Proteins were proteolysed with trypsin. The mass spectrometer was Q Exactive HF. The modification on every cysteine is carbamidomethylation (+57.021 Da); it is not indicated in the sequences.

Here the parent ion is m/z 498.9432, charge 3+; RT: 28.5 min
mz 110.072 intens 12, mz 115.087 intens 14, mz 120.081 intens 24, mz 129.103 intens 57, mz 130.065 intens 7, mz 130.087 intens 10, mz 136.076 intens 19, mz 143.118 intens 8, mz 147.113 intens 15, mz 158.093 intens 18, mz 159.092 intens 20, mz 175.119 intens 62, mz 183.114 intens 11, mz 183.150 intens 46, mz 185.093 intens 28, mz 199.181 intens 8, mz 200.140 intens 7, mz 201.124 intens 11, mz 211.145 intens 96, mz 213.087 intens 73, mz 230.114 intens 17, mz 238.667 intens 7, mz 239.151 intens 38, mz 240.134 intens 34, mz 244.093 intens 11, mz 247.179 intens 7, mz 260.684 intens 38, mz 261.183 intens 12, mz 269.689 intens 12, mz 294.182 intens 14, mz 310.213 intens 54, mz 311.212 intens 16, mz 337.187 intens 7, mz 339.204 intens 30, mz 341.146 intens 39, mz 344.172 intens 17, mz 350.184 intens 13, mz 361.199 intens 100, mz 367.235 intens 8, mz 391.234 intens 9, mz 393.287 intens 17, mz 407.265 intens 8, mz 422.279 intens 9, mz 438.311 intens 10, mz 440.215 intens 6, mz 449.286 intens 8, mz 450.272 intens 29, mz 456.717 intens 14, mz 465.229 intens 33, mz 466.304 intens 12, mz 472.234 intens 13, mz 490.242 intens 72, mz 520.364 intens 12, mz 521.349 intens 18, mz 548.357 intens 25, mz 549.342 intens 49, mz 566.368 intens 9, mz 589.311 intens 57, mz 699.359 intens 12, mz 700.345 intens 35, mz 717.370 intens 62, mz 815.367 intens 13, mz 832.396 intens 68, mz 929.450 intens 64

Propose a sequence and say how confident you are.
QKPLVPDQVEWR 99%

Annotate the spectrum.
361.199 is y(2); 211.145 is int(PL); 213.087 is int(PD); 490.242 is y(3); 832.396 is y(6); 929.450 is y(7); 175.119 is y(1); 717.370 is y(5); 589.311 is y(4); 310.213 is int(PLV); 549.342 is b(5)-NH3; 183.150 is int(PL-CO); 341.146 is int(PDQ); 239.151 is b(2)-H2O; 700.345 is y(5)-NH3; 240.134 is b(2)-NH3; 465.229 is y(7)(2+); 450.272 is b(4)-NH3; 185.093 is int(PD-CO); 548.357 is b(5)-H2O; 159.092 is Imm-W; 158.093 is y(1)-NH3; 344.172 is y(2)-NH3; 456.717 is y(7)-NH3(2+); 472.234 is y(3)-H2O; 815.367 is y(6)-NH3; 350.184 is y(5)-H2O(2+); 699.359 is y(5)-H2O; 244.093 is int(DQ); 438.311 is int(KPLV); 566.368 is b(5); 407.265 is int(PLVP); 449.286 is b(4)-H2O; 337.187 is b(3)-NH3; 440.215 is int(VPDQ)

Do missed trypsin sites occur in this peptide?
No, none.